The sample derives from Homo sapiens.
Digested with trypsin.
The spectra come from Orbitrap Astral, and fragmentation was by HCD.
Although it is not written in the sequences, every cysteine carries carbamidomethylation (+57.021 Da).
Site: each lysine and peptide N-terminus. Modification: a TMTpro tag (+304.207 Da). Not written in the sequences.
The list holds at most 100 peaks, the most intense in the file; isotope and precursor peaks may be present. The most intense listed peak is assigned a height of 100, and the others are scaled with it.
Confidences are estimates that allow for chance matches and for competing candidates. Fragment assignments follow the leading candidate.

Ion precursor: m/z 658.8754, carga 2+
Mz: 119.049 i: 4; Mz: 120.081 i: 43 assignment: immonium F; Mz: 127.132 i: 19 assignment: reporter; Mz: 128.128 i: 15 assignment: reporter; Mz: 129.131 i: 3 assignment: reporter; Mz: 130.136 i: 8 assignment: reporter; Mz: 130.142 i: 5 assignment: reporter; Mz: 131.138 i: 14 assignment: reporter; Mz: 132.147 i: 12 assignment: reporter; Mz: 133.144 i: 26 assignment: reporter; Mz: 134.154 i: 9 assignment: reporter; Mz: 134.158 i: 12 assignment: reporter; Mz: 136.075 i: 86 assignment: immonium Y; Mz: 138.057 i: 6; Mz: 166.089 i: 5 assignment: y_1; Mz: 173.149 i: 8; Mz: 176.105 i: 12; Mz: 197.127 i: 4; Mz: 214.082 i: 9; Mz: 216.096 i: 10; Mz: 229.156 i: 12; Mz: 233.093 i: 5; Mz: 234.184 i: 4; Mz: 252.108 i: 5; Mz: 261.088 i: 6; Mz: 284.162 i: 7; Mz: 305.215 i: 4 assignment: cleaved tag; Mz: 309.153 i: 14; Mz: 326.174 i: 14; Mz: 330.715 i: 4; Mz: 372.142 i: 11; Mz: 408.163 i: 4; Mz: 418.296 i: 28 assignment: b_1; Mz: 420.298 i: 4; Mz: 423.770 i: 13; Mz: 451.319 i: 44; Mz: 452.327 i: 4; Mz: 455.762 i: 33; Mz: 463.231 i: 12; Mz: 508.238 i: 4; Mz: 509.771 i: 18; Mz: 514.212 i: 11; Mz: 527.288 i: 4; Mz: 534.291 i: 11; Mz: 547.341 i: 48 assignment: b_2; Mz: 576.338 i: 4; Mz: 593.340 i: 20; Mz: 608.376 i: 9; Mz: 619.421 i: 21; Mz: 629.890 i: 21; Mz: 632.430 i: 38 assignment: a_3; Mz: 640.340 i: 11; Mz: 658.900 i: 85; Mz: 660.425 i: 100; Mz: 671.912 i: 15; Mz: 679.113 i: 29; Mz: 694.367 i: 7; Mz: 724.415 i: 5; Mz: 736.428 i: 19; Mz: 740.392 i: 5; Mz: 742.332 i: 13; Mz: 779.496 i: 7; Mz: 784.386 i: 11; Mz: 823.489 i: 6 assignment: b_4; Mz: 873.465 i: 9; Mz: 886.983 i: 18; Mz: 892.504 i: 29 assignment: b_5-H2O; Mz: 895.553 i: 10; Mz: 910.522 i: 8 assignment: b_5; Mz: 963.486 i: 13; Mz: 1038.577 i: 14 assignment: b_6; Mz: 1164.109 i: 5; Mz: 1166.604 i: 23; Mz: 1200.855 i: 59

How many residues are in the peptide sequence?
It contains 8 residues.

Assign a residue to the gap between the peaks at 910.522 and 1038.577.
That is a gap of 128.055, so it matches glutamine (Q) (residue mass 128.059).

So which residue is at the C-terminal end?
F = phenylalanine.

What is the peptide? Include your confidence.
1) LELYSQLF (firm)

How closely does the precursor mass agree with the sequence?
Compared with the calculated m/z (658.8747), the error amounts to +1.1 ppm.